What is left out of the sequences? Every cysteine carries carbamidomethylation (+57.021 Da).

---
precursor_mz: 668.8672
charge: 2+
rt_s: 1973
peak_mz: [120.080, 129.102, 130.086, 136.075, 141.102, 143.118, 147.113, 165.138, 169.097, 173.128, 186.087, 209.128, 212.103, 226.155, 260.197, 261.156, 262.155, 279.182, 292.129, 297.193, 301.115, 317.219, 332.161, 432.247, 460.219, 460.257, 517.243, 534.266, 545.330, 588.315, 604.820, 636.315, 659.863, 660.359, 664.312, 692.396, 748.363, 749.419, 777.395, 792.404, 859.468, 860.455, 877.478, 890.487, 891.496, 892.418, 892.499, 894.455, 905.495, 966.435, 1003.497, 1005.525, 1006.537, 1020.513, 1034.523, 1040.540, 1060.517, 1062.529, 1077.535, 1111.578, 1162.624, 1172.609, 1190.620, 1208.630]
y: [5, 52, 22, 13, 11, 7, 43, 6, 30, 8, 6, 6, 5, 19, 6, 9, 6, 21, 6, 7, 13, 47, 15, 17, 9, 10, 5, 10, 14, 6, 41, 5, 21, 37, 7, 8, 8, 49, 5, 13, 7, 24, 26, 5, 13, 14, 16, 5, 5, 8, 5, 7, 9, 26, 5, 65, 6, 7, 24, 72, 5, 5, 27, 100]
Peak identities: y1 +K at 147.113, y2 +L at 260.197, y3 +G at 317.219, y4 +D at 432.247, y5 +L at 545.330, y6 +F at 692.396, y7 +G at 749.419, y8 +Q at 877.478, y9 +Y at 1040.540, y10 +A at 1111.578, y11 +P at 1208.630, y11^2 at 604.820, b2 +KP at 226.155, b3 +A at 297.193, b4 +Y at 460.257, b5 +Q at 588.315, b7 +GF at 792.404, b8 +L at 905.495, b9 +D at 1020.513, b10 +G at 1077.535, b11 +L at 1190.620, y1-18 at 129.102, y1-17 at 130.086, y8-18 at 859.468, y8-17 at 860.455, b2-17 at 209.128, b3-18 at 279.182, b9-17 at 1003.497, b10-17 at 1060.517, b11-18 at 1172.609, a11 at 1162.624, precursor-18^2 at 659.863, precursor-17^2 at 660.359, int PA-28 at 141.102, int PA at 169.097, int QG at 186.087, int YQ at 292.129, int PAY at 332.161, int PAYQ at 460.219, int PAYQG at 517.243, int PAYQGF at 664.312, imm(F) at 120.080, imm(Y) at 136.075
Putative IDs:
  KPAYQGFLDGLK | 99%
PTMs: none
Calculated monoisotopic mass: 1335.7187 Da
Error: +0.9 ppm
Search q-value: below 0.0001
From protein: Beta-xylanase (Fjoh_2079, A5FI54)
Location: 353-364

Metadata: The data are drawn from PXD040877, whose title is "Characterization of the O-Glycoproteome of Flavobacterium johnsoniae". Species of origin: Flavobacterium johnsoniae UW101. Conditions of this sample: strain: UW101; extract: SDS-PAGE gel bands, trypsin digest. Enzyme: trypsin. Spectra from Orbitrap Fusion Lumos.